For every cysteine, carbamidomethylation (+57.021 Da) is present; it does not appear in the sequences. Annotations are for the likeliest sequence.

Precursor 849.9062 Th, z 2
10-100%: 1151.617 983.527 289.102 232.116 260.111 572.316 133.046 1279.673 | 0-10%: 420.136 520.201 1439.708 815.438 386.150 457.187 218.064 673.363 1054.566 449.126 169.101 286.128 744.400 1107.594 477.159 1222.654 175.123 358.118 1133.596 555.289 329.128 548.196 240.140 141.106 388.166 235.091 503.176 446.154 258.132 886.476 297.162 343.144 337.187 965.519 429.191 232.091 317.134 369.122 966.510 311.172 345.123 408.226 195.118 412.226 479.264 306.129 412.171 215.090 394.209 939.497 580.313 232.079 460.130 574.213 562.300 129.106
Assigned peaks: internal APAA at 311.172 | internal APAP at 337.187 | internal CGAP at 386.150 | internal VCGA at 388.166 | y8++ at 408.226 | b3 at 420.136 | b4 at 477.159 | internal PAPAAA at 479.264 | a5 at 520.201 | b5 at 548.196 | y5-NH3 at 555.289 | y5 at 572.316 | y6 at 673.363 | y7 at 744.400 | y8 at 815.438 | y9 at 886.476 | y10-H2O at 965.519 | y10-NH3 at 966.510 | y10 at 983.527 | y11 at 1054.566 | y12 at 1151.617 | y13 at 1222.654 | y14 at 1279.673 | y15 at 1439.708
What it could be:
  CVCGAPAPAAATPATQR, 0.99
Calculated mass: 1697.7978 Da; Precursor mass error: +0.1 ppm; Explained intensity: 60%; Cleavages seen: 11 of 16; Protein match: phosphatidylinositol-3,5-bisphosphate 3-phosphatase (LOC118274483, A0A2H1V9A1); Position in protein: 1000-1016; Precursor neutral mass: 1697.798 Da; Order not shown by the fragments: C1-V2, P13-R17

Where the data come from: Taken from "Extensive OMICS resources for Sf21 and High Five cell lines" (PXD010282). Species in the dataset: Spodoptera frugiperda and Trichoplusia ni. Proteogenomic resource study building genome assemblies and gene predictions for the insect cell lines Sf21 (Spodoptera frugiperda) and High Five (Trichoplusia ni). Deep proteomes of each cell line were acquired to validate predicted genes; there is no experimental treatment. Experimental condition: strain: Sf21; material: cells; extract: tryptic peptides, high pH reversed-phase prefractionated; method: MaxQuant Andromeda peak list, HCD FTMS. Digestion of the proteins employed trypsin. The software merged each recognised isotope cluster into one peak at charge 1.